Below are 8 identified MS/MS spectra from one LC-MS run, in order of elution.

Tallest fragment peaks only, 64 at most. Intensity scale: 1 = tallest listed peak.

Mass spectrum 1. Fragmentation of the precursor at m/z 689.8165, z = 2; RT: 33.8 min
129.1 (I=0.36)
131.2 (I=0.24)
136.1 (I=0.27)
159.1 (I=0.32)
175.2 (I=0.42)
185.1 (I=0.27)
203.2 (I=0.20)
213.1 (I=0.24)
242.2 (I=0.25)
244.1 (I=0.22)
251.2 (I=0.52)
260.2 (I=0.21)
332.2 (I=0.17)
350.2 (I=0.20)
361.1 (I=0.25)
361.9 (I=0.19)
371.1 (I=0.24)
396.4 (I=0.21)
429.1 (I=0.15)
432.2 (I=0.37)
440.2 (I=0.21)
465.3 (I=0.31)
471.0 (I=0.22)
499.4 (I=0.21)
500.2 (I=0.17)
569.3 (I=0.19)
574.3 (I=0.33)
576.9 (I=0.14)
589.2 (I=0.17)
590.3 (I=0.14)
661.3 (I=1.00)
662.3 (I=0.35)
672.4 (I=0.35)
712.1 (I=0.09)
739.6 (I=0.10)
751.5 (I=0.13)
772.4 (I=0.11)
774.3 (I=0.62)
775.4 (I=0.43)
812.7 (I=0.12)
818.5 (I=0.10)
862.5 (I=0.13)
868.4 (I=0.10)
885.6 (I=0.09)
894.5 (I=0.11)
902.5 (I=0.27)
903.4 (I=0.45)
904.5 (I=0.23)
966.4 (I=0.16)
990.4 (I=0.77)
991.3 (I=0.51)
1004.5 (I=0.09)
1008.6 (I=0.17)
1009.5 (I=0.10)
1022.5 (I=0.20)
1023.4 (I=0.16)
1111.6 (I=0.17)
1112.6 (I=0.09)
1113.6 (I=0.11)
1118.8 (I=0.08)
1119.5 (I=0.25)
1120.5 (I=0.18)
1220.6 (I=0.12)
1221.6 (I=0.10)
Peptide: SATESELGGDAWR - near certain, 99%
Modified residues: none
Cleavages seen: 9 of 12
Assignments: a2+ (131.2), W immonium (159.1), y1+ (175.2), b3-H2O+ (242.2), b3+ (260.2), y2+ (361.1), b4-H2O+ (371.1), y3+ (432.2), y6+ (661.3), y6+ iso1 (662.3), y7+ (774.3), y8+ (903.4), y8+ iso1 (904.5), y9+ (990.4), y9+ iso1 (991.3), y10+ (1119.5), y10+ iso1 (1120.5), y11+ (1220.6), y11+ iso1 (1221.6)

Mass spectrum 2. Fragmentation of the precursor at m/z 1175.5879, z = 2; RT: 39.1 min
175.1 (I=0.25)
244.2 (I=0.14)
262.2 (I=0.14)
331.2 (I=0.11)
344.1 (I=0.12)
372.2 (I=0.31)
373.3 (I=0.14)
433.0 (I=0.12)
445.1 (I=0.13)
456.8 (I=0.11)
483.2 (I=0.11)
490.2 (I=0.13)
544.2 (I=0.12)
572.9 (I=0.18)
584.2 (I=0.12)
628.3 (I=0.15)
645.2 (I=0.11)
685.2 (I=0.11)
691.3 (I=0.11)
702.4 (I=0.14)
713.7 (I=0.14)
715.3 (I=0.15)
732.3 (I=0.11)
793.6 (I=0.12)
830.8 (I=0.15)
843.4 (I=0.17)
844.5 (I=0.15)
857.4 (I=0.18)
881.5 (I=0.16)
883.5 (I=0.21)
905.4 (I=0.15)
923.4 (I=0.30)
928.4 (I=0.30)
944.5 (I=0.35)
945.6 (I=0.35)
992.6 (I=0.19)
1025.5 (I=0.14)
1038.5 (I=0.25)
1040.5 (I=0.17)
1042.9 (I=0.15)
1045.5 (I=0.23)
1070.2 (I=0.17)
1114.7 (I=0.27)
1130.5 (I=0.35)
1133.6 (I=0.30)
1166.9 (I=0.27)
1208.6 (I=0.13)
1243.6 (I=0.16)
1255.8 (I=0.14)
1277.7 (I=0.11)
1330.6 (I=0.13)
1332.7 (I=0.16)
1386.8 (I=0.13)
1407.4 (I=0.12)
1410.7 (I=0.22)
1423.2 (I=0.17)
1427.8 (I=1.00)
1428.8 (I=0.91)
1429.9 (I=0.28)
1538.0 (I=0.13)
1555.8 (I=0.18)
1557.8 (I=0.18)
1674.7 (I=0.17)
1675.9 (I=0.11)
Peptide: METTQGFGAPSISVSTQQQPKK - very likely, 90%
Modified residues: none
Cleavages seen: 10 of 21
Assignments: b3-H2O+ (344.1), y3+ (372.2), b4-H2O+ (445.1), y5+ (628.3), y7+ (857.4), b9-H2O+ (905.4), b9+ (923.4), y8+ (944.5), y9-H2O+ (1025.5), y20++ (1045.5), y10+ (1130.5), prec-H2O++ (1166.9), y11+ (1243.6), y12+ (1330.6), y13-NH3+ (1410.7), y13+ (1427.8), y13+ iso1 (1428.8), y15+ (1555.8)

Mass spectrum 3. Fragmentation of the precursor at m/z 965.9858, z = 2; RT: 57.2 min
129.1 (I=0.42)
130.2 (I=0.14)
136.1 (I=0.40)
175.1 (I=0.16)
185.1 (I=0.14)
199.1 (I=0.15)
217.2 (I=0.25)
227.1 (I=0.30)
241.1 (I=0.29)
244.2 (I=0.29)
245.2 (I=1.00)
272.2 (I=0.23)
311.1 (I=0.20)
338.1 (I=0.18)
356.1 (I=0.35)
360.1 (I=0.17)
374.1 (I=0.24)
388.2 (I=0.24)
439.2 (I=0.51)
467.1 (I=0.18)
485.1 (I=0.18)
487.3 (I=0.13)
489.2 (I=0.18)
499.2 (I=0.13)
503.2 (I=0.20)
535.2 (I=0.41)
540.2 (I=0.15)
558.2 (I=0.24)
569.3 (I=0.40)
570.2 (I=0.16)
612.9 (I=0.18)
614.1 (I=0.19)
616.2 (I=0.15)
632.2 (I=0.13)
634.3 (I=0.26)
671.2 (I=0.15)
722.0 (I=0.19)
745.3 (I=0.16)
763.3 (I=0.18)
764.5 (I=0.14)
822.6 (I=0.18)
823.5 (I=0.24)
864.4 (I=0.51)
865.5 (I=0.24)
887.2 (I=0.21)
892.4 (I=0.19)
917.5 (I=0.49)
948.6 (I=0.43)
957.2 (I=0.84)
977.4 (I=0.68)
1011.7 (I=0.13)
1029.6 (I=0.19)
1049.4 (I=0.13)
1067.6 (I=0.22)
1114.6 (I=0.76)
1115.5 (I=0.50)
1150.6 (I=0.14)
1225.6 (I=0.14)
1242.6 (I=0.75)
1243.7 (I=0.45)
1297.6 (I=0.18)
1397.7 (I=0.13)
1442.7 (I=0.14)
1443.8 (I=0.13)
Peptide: ASENSSIQHLTEVFVNR - near certain, 99%
Modified residues: none
Cleavages seen: 12 of 16
Assignments: y1+ (175.1), a4+ (374.1), y3+ (388.2), b5+ or y8++ (489.2), y4+ (535.2), b6-H2O+ (558.2), y10-H2O++ (612.9), y5+ (634.3), b7-H2O+ (671.2), y12++ (722.0), y6-H2O+ (745.3), y6+ (763.3), y14++ (822.6), y7+ (864.4), y7+ iso1 (865.5), y15++ (887.2), prec-H2O++ (957.2), y8+ (977.4), b10-H2O+ (1049.4), b10+ (1067.6), y9+ (1114.6), y9+ iso1 (1115.5), y10-NH3+ (1225.6), y10+ (1242.6), y10+ iso1 (1243.7), b12+ (1297.6), y12+ (1442.7), y12+ iso1 (1443.8)

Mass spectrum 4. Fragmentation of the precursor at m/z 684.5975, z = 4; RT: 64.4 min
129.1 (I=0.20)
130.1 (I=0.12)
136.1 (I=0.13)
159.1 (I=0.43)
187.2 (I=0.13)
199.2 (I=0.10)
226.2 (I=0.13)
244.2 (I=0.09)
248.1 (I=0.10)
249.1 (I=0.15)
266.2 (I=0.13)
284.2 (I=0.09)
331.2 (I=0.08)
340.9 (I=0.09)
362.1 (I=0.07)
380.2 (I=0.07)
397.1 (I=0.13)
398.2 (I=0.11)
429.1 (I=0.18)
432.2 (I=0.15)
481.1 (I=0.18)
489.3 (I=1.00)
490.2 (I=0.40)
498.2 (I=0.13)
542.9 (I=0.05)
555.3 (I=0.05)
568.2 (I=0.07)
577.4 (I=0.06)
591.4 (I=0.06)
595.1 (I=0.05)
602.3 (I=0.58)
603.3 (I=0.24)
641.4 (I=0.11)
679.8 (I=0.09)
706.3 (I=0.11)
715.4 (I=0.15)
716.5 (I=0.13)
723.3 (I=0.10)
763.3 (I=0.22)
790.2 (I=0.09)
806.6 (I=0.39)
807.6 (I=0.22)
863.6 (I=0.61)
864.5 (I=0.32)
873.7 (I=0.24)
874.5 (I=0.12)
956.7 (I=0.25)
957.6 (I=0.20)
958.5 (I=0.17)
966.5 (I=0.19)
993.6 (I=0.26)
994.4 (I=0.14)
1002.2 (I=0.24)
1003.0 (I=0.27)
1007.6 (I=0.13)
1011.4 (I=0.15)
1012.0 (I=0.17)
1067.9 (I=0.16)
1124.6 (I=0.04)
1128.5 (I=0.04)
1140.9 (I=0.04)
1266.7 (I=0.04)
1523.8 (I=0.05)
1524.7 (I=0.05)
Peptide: QHMTPQTWNSSRPPDVSAILGTVGR - near certain, 99%
Modified residues: none
Cleavages seen: 15 of 24
Assignments: W immonium (159.1), b3++ (199.2), b2-H2O+ (248.1), b2-NH3+ (249.1), b2+ (266.2), y3+ (331.2), b6++ (362.1), b3-NH3+ (380.2), b3+ (397.1), y4+ (432.2), b4-NH3+ (481.1), y5+ (489.3), y5+ iso1 (490.2), b4+ (498.2), b5+ (595.1), y6+ (602.3), y6+ iso1 (603.3), y13++ (641.4), b6-NH3+ or b19-H2O+++ (706.3), y7+ (715.4), b6+ (723.3), y15++ (763.3), y16++ (806.6), y17++ (863.6), y9+ or b15-H2O++ (873.7), y18++ (956.7), b17-H2O++ (966.5), b18-H2O++ (1002.2), b18++ (1011.4), b19++ (1067.9), b9+ (1124.6)

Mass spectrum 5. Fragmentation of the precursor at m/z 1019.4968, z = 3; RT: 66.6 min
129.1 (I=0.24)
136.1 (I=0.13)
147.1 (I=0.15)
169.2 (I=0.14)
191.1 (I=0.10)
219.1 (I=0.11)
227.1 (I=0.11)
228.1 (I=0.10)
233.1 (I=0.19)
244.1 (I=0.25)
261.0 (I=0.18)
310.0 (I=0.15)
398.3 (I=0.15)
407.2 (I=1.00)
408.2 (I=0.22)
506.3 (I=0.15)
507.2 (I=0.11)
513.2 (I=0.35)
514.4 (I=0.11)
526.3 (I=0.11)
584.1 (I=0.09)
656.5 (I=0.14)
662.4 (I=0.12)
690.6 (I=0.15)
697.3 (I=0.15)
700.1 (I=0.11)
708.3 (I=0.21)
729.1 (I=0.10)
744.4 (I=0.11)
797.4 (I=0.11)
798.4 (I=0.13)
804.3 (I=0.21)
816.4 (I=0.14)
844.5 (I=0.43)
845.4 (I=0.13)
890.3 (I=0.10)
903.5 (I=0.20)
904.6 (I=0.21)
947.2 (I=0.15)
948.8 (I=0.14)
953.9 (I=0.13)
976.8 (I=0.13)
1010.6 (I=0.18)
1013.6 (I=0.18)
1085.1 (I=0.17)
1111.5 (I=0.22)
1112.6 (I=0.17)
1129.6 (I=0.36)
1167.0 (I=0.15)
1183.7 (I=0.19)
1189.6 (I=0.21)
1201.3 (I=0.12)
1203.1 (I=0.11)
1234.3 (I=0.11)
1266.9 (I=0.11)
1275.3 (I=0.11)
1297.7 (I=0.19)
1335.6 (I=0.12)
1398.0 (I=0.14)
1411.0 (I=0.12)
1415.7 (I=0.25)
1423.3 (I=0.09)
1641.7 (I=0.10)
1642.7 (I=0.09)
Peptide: AFVQNHFPSTPANDDPESAQVNALVPYK - near certain, 99%
Modified residues: none
Cleavages seen: 13 of 27
Assignments: y1-H2O+ (129.1), Y immonium (136.1), y1+ (147.1), a2+ (191.1), b2+ (219.1), y3+ (407.2), y3+ iso1 (408.2), y4+ (506.3), y6+ (690.6), b6+ (697.3), y13++ (708.3), y7+ (804.3), a7+ (816.4), b7+ (844.5), b7+ iso1 (845.4), y8+ (903.5), b9-H2O+ (1010.6), b10-H2O+ (1111.5), b10-H2O+ iso1 (1112.6), b10+ (1129.6), y11+ (1189.6), b12+ (1297.7), y13+ (1415.7), b15+ (1641.7), b15+ iso1 (1642.7)

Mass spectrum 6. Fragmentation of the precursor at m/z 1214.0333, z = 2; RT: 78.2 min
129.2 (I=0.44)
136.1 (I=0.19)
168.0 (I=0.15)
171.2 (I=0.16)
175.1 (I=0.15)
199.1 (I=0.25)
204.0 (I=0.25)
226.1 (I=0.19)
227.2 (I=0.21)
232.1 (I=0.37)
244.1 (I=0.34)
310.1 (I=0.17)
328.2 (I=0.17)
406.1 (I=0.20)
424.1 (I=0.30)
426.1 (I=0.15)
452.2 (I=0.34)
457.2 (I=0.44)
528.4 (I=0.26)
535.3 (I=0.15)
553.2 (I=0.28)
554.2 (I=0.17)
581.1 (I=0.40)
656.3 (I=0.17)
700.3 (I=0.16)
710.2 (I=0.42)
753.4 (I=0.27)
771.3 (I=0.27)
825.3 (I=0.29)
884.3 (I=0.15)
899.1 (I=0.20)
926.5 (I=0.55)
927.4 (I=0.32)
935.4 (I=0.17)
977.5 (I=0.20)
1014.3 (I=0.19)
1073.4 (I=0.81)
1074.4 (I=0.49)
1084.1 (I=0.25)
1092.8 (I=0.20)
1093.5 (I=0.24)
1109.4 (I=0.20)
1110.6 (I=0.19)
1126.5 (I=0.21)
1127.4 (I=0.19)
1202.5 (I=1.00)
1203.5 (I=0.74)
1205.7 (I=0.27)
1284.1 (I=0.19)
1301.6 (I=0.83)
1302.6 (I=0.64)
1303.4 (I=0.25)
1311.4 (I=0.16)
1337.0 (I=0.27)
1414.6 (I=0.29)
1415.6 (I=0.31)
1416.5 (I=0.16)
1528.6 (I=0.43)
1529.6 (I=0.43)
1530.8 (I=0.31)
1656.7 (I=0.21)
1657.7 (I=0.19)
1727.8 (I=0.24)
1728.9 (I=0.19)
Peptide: ENPTEEAQNLVEFTDEEGYGR - near certain, 99%
Modified residues: none
Cleavages seen: 15 of 20
Assignments: Y immonium (136.1), y1+ (175.1), b2-H2O+ (226.1), b2-NH3+ (227.2), y2+ (232.1), b2+ (244.1), b4-H2O+ (424.1), y4+ (452.2), b5-H2O+ (553.2), y5+ (581.1), b6+ (700.3), y6+ (710.2), b7-H2O+ (753.4), b7+ (771.3), y7+ (825.3), y8+ (926.5), y8+ iso1 (927.4), y9+ (1073.4), y9+ iso1 (1074.4), y19++ (1092.8), b10-NH3+ (1109.4), b10+ (1126.5), b10+ iso1 (1127.4), y10+ (1202.5), y10+ iso1 (1203.5), y11+ (1301.6), y11+ iso1 (1302.6), y12+ (1414.6), y12+ iso1 (1415.6), y13+ (1528.6), y13+ iso1 (1529.6), y14+ (1656.7), y14+ iso1 (1657.7), y15+ (1727.8), y15+ iso1 (1728.9)

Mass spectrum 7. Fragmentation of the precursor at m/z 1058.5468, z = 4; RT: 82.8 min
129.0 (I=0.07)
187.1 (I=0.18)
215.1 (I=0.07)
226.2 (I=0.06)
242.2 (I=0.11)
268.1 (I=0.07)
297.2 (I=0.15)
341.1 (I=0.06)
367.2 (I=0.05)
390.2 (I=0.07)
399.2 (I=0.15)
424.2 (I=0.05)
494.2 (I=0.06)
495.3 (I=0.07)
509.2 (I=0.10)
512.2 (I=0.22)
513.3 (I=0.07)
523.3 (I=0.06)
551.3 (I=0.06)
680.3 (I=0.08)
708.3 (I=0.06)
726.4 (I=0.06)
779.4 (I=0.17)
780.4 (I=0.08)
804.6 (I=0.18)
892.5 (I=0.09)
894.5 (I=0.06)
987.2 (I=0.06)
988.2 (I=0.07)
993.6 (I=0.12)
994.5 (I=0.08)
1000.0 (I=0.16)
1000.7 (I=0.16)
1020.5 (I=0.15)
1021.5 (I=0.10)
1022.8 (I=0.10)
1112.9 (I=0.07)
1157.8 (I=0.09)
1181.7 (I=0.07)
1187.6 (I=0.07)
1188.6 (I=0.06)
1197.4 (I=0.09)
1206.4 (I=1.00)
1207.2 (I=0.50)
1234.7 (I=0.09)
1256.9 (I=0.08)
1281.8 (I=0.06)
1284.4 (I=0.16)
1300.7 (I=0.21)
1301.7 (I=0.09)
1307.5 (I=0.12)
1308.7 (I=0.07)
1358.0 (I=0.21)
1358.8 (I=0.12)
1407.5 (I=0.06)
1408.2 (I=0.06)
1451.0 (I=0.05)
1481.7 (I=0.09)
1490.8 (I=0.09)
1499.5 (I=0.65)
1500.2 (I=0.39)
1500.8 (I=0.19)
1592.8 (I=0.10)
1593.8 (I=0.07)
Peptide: TIPAQSQPAVLQPSVDSTPQAAAMAAQTGLLQQQEELERK - very likely, 90%
Modified residues: none
Cleavages seen: 16 of 39
Assignments: y1-H2O+ (129.0), a2+ (187.1), b2+ (215.1), b5-NH3+ (494.2), b7-H2O+ (708.3), b7+ (726.4), y22+++ (804.6), b9+ (894.5), y17++ (987.2), b10+ (993.6), b10+ iso1 (994.5), y28+++ (1000.0), y18++ (1022.8), y21++ (1157.8), y9+ (1187.6), y22++ (1206.4), b12+ (1234.7), y23++ (1256.9), y10+ (1300.7), y10+ iso1 (1301.7), y37+++ (1307.5), y25++ (1358.0), y26++ (1407.5), y27++ (1451.0), y28++ (1499.5), b15-NH3+ (1500.8)

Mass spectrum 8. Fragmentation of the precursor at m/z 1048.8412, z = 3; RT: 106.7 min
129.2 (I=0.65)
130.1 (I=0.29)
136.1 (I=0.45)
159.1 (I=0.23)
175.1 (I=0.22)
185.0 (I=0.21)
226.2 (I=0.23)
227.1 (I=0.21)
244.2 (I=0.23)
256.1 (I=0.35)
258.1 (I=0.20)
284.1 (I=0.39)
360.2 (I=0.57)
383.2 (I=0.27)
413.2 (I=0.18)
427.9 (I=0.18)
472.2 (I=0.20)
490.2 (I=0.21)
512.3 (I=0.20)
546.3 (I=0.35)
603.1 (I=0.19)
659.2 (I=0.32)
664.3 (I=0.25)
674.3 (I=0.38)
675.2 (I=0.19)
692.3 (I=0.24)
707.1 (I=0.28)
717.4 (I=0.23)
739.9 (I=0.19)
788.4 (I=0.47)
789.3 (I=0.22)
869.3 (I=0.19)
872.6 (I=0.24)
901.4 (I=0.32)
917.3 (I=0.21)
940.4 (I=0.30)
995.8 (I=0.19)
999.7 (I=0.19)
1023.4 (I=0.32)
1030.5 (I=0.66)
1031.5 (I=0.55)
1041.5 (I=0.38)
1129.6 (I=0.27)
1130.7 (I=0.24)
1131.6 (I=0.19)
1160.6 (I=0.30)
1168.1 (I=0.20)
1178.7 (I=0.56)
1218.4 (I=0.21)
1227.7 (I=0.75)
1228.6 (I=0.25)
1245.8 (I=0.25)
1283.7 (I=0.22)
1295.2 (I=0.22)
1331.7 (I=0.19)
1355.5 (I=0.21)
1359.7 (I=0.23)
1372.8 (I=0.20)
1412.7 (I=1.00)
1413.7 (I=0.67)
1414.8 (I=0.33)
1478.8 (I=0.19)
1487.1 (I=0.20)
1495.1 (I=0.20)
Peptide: ALGYTWPPPYNNGEATPWVEIELADGQR - very likely, 90%
Modified residues: none
Cleavages seen: 12 of 27
Assignments: Y immonium (136.1), W immonium (159.1), y1+ (175.1), b2+ (185.0), y3+ (360.2), y5+ (546.3), y6+ (659.2), a6+ (664.3), b6-H2O+ (674.3), b6-H2O+ iso1 (675.2), b6+ (692.3), y12++ (707.1), y7+ (788.4), y8+ (901.4), b18-H2O++ or y18++ (999.7), y9+ (1030.5), y9+ iso1 (1031.5), y10+ (1129.6), y10+ iso1 (1130.7), y21++ (1178.7), y12+ (1412.7), y12+ iso1 (1413.7)

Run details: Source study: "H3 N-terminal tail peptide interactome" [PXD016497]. The sample comes from Xenopus laevis. Sample conditions: material: egg extract; extract: biotinylated H3.3 N-terminal tail peptide pull-down, streptavidin beads. Digestion protease: trypsin. The measurements used Orbitrap Fusion as the mass spectrometer and HCD for fragmentation. Low-resolution MS/MS; allow 0.5 m/z on fragment masses.